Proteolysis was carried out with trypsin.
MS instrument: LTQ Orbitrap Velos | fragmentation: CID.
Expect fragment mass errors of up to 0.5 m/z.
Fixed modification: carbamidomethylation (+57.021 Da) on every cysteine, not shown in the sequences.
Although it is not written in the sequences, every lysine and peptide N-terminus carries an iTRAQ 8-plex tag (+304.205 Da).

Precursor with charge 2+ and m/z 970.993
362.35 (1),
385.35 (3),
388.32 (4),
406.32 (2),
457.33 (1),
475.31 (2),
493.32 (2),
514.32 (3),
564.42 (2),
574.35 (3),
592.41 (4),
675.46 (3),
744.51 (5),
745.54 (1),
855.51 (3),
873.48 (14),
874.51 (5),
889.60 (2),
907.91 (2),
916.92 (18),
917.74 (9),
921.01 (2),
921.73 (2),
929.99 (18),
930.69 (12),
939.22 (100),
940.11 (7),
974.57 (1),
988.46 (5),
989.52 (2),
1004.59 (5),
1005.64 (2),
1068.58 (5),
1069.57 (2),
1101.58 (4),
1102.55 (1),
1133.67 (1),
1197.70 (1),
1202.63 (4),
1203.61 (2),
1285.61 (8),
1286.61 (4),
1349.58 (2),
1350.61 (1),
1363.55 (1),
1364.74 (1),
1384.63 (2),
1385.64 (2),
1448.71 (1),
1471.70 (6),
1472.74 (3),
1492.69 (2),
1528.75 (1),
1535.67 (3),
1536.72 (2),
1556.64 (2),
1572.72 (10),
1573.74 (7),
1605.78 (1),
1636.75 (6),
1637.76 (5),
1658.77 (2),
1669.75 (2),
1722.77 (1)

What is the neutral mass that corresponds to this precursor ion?
From (m/z − 1.00728) × 2 we get 1939.971 Da.

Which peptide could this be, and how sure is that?
TSVM[Oxidation]TLDETEELPR
Probability: 99%
Runners-up: none in contention

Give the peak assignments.
873.48 is y7+, 988.46 is y8+, 1068.58 is b7+, 744.51 is y6+, 874.51 is y7+ 13C, 592.41 is b3+, 1202.63 is y10+, 1101.58 is y9+, 385.35 is y3+, 574.35 is b3-H2O+, 514.32 is y4+, 1535.67 is y13+, 675.46 is y11++, 855.51 is y7-H2O+, 1349.58 is y11+, 406.32 is b1+, 1203.61 is y10+ 13C, 1536.72 is y13+ 13C, 475.31 is b2-H2O+, 564.42 is a3+, 1069.57 is b7+ 13C, 989.52 is y8+ 13C, 493.32 is b2+, 745.54 is y6+ 13C, 1350.61 is y11+ 13C, 1102.55 is y9+ 13C

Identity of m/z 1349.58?
At m/z 1349.58 the ion is y11+, which denotes the last 11 residues (MTLDETEELPR), charge 1+.

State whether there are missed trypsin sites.
Count: 0.

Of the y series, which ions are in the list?
y3, y4, y6, y7, y8, y9, y10, y11 and y13.